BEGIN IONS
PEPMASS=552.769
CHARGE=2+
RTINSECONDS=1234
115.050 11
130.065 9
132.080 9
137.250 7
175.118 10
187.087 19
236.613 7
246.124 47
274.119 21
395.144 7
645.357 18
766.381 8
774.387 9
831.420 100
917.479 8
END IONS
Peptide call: SWGEEVIER
Chance of being right: 99%
Mods: none; Molecular formula: C48H73N13O17; Monoisotopic mass: 1103.5247 Da; Explained intensity: 68%; Cleavages seen: 3 of 8; Protein: Branched-chain-amino-acid aminotransferase (CPZ25_012335, A0A4P9C935); Taxon: Eubacterium maltosivorans; Measured neutral mass: 1103.523 Da
Assignments: y_1 175.118, a_2 246.124, b_2 274.119, y_5 645.357, y_7 831.420

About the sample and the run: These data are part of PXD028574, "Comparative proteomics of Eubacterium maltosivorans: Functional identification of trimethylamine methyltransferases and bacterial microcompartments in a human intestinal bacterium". Source organism: Eubacterium maltosivorans. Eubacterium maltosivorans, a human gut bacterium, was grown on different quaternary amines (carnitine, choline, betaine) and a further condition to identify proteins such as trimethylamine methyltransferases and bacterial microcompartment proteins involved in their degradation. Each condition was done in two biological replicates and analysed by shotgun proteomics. Cell pellets were sonicated, reduced (DTT), denatured (urea), alkylated (acrylamide), cleaned up by PAC on speedbeads, trypsin-digested overnight; peptides analysed by nanoLC-MS/MS on an Orbitrap Exploris 480. The sample: material: cells; medium: basal medium with 2.5 g/L peptone and 2.5 g/L yeast extract; treatment: betaine; dose: 20 mM; time: late exponential phase. For digestion, trypsin was used. Which instrument and fragmentation? Orbitrap Exploris 480 and HCD.